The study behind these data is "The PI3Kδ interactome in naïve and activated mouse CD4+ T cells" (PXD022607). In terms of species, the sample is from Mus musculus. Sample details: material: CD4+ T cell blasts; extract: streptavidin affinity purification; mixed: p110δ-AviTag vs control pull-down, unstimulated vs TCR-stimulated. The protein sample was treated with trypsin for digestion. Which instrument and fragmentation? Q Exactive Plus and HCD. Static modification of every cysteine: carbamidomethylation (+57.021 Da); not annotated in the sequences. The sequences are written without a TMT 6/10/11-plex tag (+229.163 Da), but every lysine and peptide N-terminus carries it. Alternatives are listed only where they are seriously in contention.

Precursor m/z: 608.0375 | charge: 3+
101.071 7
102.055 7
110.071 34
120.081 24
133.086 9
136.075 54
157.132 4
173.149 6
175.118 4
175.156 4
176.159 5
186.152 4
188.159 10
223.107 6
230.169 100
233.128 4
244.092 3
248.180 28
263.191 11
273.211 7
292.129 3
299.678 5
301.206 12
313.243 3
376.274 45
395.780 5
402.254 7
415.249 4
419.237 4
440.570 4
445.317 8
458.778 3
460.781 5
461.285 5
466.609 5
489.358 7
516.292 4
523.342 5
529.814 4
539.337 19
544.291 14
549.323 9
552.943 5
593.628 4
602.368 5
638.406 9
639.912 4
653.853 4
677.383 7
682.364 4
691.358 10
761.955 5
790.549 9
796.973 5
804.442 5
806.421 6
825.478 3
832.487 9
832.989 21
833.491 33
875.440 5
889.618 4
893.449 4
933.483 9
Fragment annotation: y(1) +K (376.274) | y(3) +GK (790.549) | y(3)++ (395.780) | y(4) +V (889.618) | y(4)++ (445.317) | y(7)++ +FLE (639.912) | b(1) +A (301.206) | b(2) +N (415.249) | b(3) +E (544.291) | b(4) +F (691.358) | b(5) +L (804.442) | b(6) +E (933.483) | a(1) (273.211) | a(3) (516.292) | immonium E (102.055) | immonium F (120.081) | intact tag (230.169)
Rank 1: ANEFLEVGKK (99%)
Molecular formula: C75[13C]12H143N16[15N]3O22
Error: -3.4 ppm
Explained intensity: 40%
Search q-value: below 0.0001
Neutral mass: 1821.091 Da
Residues the ladder does not order: G8-K9